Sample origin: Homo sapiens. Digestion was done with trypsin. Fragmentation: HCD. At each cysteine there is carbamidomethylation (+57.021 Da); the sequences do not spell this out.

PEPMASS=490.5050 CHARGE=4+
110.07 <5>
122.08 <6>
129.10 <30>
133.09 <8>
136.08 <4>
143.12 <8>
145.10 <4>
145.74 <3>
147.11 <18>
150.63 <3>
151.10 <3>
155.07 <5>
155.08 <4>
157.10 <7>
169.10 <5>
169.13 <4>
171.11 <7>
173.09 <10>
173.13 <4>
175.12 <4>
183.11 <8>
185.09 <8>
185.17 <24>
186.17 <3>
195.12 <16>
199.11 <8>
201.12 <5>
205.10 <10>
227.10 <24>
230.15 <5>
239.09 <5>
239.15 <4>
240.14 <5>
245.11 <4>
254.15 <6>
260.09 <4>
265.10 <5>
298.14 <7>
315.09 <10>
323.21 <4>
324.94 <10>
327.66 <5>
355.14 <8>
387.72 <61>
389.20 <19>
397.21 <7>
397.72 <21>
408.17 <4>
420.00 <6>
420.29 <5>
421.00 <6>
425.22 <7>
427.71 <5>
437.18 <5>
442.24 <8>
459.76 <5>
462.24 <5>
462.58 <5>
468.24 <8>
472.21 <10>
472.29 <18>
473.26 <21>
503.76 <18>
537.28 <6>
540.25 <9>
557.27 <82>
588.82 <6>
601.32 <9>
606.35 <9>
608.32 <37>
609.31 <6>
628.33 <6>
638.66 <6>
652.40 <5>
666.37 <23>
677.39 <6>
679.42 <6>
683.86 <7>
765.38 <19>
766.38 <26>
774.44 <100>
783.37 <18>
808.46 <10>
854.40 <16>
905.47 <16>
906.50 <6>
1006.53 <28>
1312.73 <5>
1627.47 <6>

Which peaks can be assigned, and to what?
147.11 y1+ | 606.35 y5+ | 677.39 y6+ | 774.44 y7+ | 387.72 y7++ | 905.47 y8+ | 1006.53 y9+ | 503.76 y9++ | 588.82 y11++ | 468.24 y13+++ | 442.24 b4+ | 557.27 b5+ | 327.66 b6++ | 783.37 b7+ | 854.40 b8+ | 427.71 b8++ | 129.10 y1-H2O+ | 239.15 b2-H2O+ | 240.14 b2-NH3+ | 425.22 b4-NH3+ | 540.25 b5-NH3+ | 143.12 int. AV-CO | 145.10 int. AT-CO | 155.08 int. AT-H2O | 169.10 int. PA | 171.11 int. AV | 173.09 int. AT | 173.13 int. VT-CO | 183.11 int. VT-H2O | 199.11 int. PQ[+0.9840]-CO | 201.12 int. VT | 227.10 int. PQ[+0.9840] | 230.15 int. TK | 298.14 int. PQ[+0.9840]A | 628.33 int. PATETK

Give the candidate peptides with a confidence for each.
KQNADPQ[+0.9840]AVTMPATETKK
ID confidence: firm

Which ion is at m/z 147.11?
The annotation at m/z 147.11 is y1+, which stands for the last residue (K), charge 1+.

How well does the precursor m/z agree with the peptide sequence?
The calculated m/z comes out at 490.5017, for an error of +6.6 ppm.